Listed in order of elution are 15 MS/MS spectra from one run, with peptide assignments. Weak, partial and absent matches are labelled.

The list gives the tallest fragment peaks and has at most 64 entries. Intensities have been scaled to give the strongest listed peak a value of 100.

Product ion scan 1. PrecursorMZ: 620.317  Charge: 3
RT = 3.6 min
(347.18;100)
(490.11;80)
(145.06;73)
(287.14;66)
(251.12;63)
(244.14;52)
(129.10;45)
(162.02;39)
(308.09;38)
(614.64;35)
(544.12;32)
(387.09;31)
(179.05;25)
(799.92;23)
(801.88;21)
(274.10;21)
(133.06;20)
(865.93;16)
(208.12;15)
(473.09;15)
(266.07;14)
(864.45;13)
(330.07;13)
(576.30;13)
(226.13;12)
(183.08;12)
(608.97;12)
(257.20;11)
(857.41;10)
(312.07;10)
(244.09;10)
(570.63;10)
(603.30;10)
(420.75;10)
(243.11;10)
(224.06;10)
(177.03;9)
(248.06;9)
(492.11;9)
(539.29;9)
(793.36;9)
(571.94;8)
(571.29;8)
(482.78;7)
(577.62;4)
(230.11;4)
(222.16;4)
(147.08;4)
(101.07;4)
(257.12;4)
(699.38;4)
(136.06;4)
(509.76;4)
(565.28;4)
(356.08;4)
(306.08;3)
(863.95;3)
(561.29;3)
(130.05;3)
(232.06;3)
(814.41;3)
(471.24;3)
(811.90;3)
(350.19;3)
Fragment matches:
y1 +N: 133.06
y16++: 801.88
y17++ +K: 865.93
y17+++: 577.62
b2 +KK: 257.20
b2++: 129.10
b7: 699.38
b7++: 350.19
b9++ +NQ: 471.24
b16++: 799.92
b17++ +Q: 863.95
y2-H2O: 243.11
y2-NH3: 244.09
y8-NH3: 814.41
y16-NH3++: 793.36
y17-NH3++: 857.41
p-NH3+++: 614.64
Q immonium: 101.07
Likeliest peptide: KKGEGAQNQSKKGEGAQN - 0.90
Protein's organism: Mus musculus
Stretches of unproven order: G3-Q7, N8-Q9, S10-A16

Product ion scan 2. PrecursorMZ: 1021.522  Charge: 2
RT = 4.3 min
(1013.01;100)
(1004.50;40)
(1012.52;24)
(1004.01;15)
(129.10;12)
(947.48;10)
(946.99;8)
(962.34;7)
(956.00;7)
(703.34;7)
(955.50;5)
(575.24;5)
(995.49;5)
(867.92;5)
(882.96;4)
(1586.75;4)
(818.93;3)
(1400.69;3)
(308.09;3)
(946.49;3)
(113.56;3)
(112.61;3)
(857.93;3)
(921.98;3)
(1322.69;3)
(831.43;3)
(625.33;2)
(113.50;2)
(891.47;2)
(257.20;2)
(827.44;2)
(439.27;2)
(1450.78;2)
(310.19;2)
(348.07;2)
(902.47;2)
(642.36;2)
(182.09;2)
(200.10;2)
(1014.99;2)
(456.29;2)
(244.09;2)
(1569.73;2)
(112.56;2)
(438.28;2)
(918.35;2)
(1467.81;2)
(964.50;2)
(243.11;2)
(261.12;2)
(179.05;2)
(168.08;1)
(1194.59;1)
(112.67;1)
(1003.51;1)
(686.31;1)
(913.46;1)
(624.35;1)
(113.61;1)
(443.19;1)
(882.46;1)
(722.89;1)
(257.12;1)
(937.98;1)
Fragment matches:
y2 +QN: 261.12
y6: 575.24
y7 +K: 703.34
y8 +K: 831.43
y9 +A: 902.47
y14: 1400.69
y16 +GE: 1586.75
y17++ +K: 857.93
y18++ +K: 921.98
b2 +QA: 200.10
b4 +KK: 456.29
b6 +GE: 642.36
b10: 1012.52
b14: 1467.81
b16++ +GE: 827.44
b18++ +GA: 891.47
b19++ +Q: 955.50
y2-H2O: 243.11
y2-NH3: 244.09
y7-NH3: 686.31
y16-NH3: 1569.73
y18-NH3++: 913.46
b2-H2O: 182.09
b3-H2O: 310.19
b4-H2O: 438.28
b4-NH3: 439.27
b6-H2O: 624.35
b6-NH3: 625.33
b10-NH3: 995.49
b12-NH3: 1194.59
b13-NH3: 1322.69
b14-NH3: 1450.78
b16-NH3++: 818.93
b18-H2O++: 882.46
b18-NH3++: 882.96
b19-H2O++: 946.49
b19-NH3++: 946.99
p-NH3++: 1013.01
internal-GAQ: 257.12
internal-KK: 257.20
b19-NH3++ M+1: 947.48
b19++ M+1: 956.00
Likeliest peptide: QAKKGEGAQNQAKKGEGAQN - 0.99
Protein's organism: Mus musculus
Stretches of unproven order: Q1-A2, G5-E6, G7-N10, G15-E16, G17-A18

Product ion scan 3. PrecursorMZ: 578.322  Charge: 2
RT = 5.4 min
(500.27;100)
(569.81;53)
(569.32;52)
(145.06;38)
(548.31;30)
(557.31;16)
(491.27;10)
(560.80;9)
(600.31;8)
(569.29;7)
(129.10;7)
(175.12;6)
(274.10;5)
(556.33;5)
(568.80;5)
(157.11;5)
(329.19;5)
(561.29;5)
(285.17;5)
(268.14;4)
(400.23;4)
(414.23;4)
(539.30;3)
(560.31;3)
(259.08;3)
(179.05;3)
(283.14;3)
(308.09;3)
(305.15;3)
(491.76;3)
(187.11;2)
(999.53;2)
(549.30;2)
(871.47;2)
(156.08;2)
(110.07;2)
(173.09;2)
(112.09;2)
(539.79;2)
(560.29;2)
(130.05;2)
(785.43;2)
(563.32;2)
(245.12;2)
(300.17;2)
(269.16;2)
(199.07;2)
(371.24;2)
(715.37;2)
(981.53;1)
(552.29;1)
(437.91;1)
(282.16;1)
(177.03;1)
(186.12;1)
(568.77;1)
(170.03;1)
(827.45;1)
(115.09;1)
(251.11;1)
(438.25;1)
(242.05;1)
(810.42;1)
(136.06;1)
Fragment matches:
y1 +R: 175.12
y3 +PG: 329.19
y5 +AR: 556.33
y8 +VSE: 871.47
b2 +QR: 285.17
b5 +VSE: 600.31
b7 +AR: 827.45
b7++: 414.23
b9 +PG: 981.53
b9++: 491.27
y1-H2O: 157.11
y5-NH3: 539.30
b2-NH3: 268.14
b7-NH3: 810.42
p-H2O++: 569.32
p-NH3++: 569.81
R-NH3 immonium: 112.09
Likeliest peptide: QRVSEARPGR - 0.90
Protein's organism: Mus musculus
Stretches of unproven order: Q1-R2, V3-E5, A6-R7, P8-G9

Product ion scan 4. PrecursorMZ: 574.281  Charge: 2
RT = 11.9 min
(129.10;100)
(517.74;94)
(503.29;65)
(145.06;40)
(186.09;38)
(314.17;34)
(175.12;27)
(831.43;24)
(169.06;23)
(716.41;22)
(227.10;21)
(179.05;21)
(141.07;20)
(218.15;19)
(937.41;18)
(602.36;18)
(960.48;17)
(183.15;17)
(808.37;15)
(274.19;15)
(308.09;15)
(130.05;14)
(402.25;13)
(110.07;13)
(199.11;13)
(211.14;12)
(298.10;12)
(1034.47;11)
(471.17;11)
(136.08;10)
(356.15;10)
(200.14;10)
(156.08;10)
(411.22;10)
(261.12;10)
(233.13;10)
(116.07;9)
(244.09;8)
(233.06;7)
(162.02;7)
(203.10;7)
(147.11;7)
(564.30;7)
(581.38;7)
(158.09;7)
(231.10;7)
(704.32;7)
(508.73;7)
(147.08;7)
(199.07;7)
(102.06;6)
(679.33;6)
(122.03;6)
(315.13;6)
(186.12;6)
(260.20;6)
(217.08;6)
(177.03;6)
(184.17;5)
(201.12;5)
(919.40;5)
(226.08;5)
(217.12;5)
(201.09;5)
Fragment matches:
y2 +KA: 218.15
y6: 564.30
y7 +D: 679.33
y8 +E: 808.37
y9 +E: 937.41
y10 +P: 1034.47
y10++: 517.74
b2 +LP: 211.14
y2-H2O: 200.14
y2-NH3: 201.12
y9-H2O: 919.40
y10-H2O++: 508.73
a2: 183.15
internal-PEE: 356.15
internal-PEED: 471.17
E immonium: 102.06
Likeliest peptide: LPEEDSSTAKA - 0.99
Protein's organism: Mus musculus
Stretches of unproven order: S6-A9, K10-A11

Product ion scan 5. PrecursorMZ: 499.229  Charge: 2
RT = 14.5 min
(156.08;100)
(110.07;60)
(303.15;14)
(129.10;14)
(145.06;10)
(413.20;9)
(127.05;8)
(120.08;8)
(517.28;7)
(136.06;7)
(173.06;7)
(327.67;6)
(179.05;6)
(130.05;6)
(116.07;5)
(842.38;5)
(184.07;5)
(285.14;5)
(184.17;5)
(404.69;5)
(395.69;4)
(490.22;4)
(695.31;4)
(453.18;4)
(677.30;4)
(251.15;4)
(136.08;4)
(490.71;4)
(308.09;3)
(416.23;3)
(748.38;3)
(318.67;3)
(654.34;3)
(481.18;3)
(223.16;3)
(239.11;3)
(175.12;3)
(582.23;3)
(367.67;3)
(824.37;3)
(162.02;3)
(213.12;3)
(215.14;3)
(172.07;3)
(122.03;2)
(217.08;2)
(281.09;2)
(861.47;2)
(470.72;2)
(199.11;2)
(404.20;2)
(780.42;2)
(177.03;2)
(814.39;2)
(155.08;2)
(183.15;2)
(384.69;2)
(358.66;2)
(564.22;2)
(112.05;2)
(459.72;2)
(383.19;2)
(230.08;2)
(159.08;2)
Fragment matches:
y1 +H: 156.08
y2 +F: 303.15
y3 +L: 416.23
y4 +T: 517.28
y5 +H: 654.34
y5++: 327.67
y6++ +N: 384.69
y7++ +G: 413.20
y8++ +D: 470.72
b2 +GD: 173.06
b3 +G: 230.08
b5 +NH: 481.18
b6 +T: 582.23
b7 +L: 695.31
b8 +F: 842.38
y2-H2O: 285.14
y5-H2O++: 318.67
y7-H2O++: 404.20
y7-NH3++: 404.69
b6-H2O: 564.22
b7-H2O: 677.30
b8-H2O: 824.37
a2: 145.06
a5: 453.18
a8: 814.39
p-H2O++: 490.22
p-NH3++: 490.71
internal-GN: 172.07
internal-TL: 215.14
internal-HT: 239.11
H immonium: 110.07
F immonium: 120.08
Likeliest peptide: GDGNHTLFH - 0.99
Stretches of unproven order: none

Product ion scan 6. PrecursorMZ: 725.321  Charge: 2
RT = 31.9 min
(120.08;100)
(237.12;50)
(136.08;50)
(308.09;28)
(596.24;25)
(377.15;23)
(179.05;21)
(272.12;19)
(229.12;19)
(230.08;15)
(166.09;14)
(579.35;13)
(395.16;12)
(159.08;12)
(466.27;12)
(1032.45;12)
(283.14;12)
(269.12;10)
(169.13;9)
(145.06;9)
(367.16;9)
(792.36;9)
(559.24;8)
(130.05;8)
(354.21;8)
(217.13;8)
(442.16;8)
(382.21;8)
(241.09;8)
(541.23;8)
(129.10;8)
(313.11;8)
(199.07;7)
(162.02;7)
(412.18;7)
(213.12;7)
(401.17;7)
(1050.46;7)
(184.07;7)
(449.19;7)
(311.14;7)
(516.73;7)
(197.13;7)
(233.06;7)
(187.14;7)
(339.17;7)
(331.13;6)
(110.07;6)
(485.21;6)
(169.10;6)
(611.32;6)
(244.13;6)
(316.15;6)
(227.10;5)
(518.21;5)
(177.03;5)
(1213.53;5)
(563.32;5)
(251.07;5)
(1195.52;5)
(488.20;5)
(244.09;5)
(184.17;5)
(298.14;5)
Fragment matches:
y2 +FA: 237.12
b5: 596.24
b7 +PV: 792.36
b10 +NGS: 1050.46
b11 +Y: 1213.53
b2-H2O: 199.07
b10-H2O: 1032.45
b10-H2O++: 516.73
b11-H2O: 1195.52
H immonium: 110.07
F immonium: 120.08
Y immonium: 136.08
Likeliest peptide: SEHNQPVNGSYFA - 0.90
Stretches of unproven order: S1-Q5, P6-V7, N8-S10, F12-A13

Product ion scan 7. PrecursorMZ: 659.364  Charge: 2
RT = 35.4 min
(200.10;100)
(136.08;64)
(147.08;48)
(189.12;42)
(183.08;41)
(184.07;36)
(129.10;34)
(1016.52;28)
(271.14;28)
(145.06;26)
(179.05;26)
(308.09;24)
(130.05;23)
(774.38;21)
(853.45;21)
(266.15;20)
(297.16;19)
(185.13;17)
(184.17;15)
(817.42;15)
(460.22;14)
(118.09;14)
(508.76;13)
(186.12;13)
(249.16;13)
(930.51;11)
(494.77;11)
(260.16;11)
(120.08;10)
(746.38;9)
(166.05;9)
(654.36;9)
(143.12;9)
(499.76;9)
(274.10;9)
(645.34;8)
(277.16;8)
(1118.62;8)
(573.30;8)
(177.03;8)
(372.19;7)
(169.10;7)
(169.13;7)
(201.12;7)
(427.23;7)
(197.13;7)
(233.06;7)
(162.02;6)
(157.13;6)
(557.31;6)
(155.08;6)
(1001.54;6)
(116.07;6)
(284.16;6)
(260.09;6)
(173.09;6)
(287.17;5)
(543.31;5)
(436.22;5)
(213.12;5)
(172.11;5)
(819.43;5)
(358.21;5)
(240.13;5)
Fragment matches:
y1 +V: 118.09
y2 +A: 189.12
y11: 1118.62
b2 +AQ: 200.10
b3 +A: 271.14
b4 +T: 372.19
b6 +GK: 557.31
b7 +P: 654.36
b9 +AQ: 853.45
b9++: 427.23
b10 +Y: 1016.52
b10++: 508.76
b2-NH3: 183.08
b10-H2O++: 499.76
a2: 172.11
internal-AT-H2O: 155.08
internal-IA-CO: 157.13
internal-PA: 169.10
internal-AT: 173.09
internal-IA: 185.13
internal-GK: 186.12
internal-YI-CO: 249.16
internal-YI: 277.16
internal-TGK: 287.17
internal-PAQ: 297.16
internal-ATGK: 358.21
internal-PAQY: 460.22
internal-PAQYI: 573.30
Y immonium: 136.08
Likeliest peptide: AQATGKPAQYIAV - 0.99
Protein's organism: Mus musculus
Stretches of unproven order: A1-Q2, G5-K6, A8-Q9

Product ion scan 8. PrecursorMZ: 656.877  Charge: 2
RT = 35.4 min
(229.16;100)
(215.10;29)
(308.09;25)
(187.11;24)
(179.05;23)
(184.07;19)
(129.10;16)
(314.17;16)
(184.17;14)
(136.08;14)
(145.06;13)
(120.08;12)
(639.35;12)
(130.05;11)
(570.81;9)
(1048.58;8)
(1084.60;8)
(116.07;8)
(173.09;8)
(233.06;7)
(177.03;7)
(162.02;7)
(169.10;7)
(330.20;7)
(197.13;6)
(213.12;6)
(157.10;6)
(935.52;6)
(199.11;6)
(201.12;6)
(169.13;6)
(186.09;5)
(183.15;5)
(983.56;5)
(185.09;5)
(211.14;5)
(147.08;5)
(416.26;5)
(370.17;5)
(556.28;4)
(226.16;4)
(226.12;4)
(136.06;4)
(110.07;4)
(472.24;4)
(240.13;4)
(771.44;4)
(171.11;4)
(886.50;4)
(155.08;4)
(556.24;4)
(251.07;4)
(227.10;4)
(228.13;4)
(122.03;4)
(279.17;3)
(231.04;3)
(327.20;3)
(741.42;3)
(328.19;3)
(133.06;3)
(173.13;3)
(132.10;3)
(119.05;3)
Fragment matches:
y1 +L: 132.10
y2 +P: 229.16
y3 +T: 330.20
y8: 886.50
b2 +DV: 215.10
b3 +V: 314.17
b7: 741.42
b9 +NK: 983.56
b10 +T: 1084.60
y2-H2O: 211.14
a2: 187.11
internal-KTP: 327.20
internal-VLD: 328.19
Likeliest peptide: DVVLDKANKTPL - 0.99
Protein's organism: Mus musculus
Stretches of unproven order: D1-V2, D5-A7, N8-K9

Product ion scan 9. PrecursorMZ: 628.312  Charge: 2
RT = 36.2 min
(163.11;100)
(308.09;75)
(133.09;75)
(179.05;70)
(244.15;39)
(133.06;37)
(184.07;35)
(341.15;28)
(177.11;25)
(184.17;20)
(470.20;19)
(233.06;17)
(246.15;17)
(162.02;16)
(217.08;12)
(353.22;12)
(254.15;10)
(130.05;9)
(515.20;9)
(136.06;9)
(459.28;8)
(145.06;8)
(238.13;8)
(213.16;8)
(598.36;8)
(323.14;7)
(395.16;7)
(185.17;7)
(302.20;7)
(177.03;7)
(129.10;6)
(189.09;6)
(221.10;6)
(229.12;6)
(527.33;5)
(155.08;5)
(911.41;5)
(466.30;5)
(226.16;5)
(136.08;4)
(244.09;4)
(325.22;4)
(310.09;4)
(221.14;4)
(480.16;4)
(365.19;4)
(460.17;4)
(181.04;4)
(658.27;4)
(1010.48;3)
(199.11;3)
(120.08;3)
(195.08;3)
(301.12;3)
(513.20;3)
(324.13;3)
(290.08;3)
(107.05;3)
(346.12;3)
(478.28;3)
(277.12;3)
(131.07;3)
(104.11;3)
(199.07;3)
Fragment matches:
y1 +N: 133.06
y2 +I: 246.15
y6: 598.36
b2 +SE: 217.08
b3 +E: 346.12
b4 +N: 460.17
b6 +PT: 658.27
b9 +PGV: 911.41
b10 +V: 1010.48
y2-NH3: 229.12
b2-H2O: 199.07
a2: 189.09
Likeliest peptide: SEENPTPGVVIN - 0.90
Protein's organism: Mus musculus
Stretches of unproven order: S1-E2, P5-T6, P7-V9

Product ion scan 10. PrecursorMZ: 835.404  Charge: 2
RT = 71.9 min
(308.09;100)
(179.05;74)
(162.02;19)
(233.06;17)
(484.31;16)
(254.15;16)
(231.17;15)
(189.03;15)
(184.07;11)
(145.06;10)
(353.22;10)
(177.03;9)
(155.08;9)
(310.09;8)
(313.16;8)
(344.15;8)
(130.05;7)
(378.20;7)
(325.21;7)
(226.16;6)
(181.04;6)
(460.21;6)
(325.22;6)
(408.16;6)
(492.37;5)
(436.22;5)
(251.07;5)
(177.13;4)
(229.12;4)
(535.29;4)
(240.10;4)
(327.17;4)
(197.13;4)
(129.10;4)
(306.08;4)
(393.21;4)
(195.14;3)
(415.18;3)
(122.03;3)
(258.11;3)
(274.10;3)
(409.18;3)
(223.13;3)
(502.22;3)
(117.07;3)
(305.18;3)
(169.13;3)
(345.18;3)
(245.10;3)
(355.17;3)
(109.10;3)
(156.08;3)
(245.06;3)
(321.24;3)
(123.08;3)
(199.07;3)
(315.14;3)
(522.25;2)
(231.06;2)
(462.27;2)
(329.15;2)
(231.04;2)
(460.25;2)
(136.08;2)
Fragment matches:
y2 +VI: 231.17
y5 +PGV: 484.31
b2 +DD: 231.06
b3 +I: 344.15
b4 +A: 415.18
Likeliest peptide: DDIANSEENPTPGVVI - 0.90
Protein's organism: Mus musculus
Stretches of unproven order: N5-T11, P12-V14, V15-I16

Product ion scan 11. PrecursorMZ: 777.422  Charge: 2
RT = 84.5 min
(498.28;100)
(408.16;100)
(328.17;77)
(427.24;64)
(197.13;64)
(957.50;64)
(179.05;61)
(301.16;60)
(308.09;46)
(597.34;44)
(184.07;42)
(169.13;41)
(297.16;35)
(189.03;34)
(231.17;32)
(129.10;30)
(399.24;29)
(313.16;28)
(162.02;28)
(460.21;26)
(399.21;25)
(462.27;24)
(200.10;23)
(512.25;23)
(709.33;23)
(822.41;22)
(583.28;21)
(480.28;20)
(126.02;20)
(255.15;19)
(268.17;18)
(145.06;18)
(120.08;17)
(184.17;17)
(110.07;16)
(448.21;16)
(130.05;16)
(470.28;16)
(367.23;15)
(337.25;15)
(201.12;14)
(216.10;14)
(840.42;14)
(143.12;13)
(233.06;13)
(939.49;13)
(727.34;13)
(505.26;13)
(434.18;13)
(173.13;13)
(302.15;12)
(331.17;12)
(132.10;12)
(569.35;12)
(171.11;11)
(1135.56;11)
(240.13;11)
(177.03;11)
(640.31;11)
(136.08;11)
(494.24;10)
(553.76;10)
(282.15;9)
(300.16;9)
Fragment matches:
y2 +LV: 231.17
y10: 957.50
b2 +AV: 171.11
b3 +P: 268.17
b4 +V: 367.23
b5 +M: 498.28
b6 +V: 597.34
y10-H2O: 939.49
a2: 143.12
a5: 470.28
a6: 569.35
Likeliest peptide: AVPVMVPAQSQAGSLV - 0.90
Protein's organism: Mus musculus
Stretches of unproven order: A1-V2, P7-S14, L15-V16

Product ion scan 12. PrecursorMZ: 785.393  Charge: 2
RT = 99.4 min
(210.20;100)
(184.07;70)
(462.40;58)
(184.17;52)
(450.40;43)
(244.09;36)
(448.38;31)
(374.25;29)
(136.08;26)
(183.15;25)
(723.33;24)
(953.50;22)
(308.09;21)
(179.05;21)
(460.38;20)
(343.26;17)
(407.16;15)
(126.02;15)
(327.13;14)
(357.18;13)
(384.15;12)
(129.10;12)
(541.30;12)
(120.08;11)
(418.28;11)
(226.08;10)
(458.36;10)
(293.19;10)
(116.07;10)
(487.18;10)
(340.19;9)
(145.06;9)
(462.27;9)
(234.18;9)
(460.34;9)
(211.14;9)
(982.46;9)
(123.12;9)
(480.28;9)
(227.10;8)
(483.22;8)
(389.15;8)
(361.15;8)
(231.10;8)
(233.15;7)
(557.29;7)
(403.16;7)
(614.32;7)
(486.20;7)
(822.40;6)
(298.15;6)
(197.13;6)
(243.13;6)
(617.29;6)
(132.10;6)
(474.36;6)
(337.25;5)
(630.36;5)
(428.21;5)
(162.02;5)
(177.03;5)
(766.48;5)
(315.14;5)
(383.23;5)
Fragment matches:
y1 +L: 132.10
y5: 557.29
y6 +G: 614.32
y9 +PEL: 953.50
b2 +EN: 244.09
b3 +Y: 407.16
b5 +PI: 617.29
b2-H2O: 226.08
b3-H2O: 389.15
b4-H2O: 486.20
b4-NH3: 487.18
Y immonium: 136.08
Likeliest peptide: ENYPIPELGPNDVL - 0.90
Protein's organism: Mus musculus
Stretches of unproven order: E1-N2, P4-I5, P6-L8, P10-V13

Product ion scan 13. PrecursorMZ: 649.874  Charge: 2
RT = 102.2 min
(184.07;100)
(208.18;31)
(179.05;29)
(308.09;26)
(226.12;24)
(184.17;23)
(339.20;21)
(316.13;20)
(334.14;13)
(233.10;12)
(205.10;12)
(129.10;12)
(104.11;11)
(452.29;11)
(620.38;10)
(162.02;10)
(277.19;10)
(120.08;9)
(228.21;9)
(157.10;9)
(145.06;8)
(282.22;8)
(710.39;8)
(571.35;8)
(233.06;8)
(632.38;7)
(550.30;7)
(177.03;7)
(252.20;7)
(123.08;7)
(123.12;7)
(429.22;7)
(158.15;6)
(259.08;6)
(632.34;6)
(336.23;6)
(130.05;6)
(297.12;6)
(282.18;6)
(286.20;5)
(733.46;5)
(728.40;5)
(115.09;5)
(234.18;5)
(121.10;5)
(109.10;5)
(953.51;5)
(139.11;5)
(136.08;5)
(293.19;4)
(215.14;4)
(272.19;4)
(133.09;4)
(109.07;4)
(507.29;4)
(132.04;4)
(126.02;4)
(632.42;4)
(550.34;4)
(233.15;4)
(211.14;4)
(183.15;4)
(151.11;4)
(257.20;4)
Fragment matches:
y2 +IT: 233.15
y5 +PQL: 571.35
b2 +TM: 233.10
b3 +T: 334.14
b7: 728.40
b9 +PQ: 953.51
y2-H2O: 215.14
b3-H2O: 316.13
b4-H2O: 429.22
b7-H2O: 710.39
a2: 205.10
Likeliest peptide: TMTLPLAPQLIT - 0.90
Protein's organism: Mus musculus
Stretches of unproven order: T1-M2, L4-A7, P8-Q9, I11-T12

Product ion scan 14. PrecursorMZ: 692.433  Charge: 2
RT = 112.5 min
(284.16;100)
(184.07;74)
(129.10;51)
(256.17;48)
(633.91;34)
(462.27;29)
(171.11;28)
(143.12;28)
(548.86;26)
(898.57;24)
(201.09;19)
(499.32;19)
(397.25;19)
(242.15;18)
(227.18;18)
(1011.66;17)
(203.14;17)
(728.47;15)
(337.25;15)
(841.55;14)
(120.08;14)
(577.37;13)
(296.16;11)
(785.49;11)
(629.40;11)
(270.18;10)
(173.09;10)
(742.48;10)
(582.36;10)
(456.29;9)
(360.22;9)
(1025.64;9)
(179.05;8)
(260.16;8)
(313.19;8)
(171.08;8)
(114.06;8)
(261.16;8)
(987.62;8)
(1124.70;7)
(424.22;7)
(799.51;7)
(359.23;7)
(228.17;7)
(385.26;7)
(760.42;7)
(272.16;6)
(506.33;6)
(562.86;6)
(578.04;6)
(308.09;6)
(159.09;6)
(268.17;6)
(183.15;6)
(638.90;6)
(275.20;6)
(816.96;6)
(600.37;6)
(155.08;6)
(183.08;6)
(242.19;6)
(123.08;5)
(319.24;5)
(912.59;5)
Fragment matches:
y2 +LA: 203.14
y3 +G: 260.16
y4 +V: 359.23
y10: 987.62
b1 +(+42.01)-A: 114.06
b2 +G: 171.08
b3 +L: 284.16
b4 +L: 397.25
b10: 1025.64
b11 +V: 1124.70
b11++: 562.86
y3-H2O: 242.15
b12-H2O++: 582.36
b13-H2O++: 638.90
a3: 256.17
internal-GLV: 270.18
internal-TGL: 272.16
Likeliest peptide: (+42.01)-AGLLKKTTGLVGLA - 0.99
Protein's organism: Mus musculus
Stretches of unproven order: K5-L10, L13-A14

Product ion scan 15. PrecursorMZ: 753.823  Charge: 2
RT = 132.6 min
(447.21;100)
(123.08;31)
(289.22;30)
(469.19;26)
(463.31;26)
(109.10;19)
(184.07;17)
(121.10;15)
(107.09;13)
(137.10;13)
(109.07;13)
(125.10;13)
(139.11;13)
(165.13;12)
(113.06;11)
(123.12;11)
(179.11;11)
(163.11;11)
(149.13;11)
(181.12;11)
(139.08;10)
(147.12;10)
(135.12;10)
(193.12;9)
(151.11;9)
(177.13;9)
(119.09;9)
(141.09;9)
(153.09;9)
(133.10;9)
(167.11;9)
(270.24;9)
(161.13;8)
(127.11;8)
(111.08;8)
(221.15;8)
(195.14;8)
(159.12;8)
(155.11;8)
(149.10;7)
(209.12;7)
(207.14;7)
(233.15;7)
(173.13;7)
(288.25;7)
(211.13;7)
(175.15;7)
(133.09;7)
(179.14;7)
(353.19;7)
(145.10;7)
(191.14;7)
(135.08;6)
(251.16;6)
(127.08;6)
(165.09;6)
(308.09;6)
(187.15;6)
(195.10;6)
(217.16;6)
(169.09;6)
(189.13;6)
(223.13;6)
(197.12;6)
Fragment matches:
y3 +HYQ: 447.21
b4: 469.19
Likeliest peptide: (-17.03)-QDIESSDSKSHYQ - 0.60

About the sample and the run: The sample was taken from Mus musculus. Heat-stabilized tissue extracted with 0.5% acetic acid or 6 M urea, 10 kDa MWCO filtration, C8 StageTips, no reduction/alkylation; nano-LC C18 160 min gradient on Q Exactive/QE HF, top6 HCD DDA. Sample conditions: material: liver; strain: C57BL/KS; genotype: Lepr db/+; health: lean control; time: age 15 weeks. Undigested sample; no protease applied. The peptide ions were fragmented by HCD.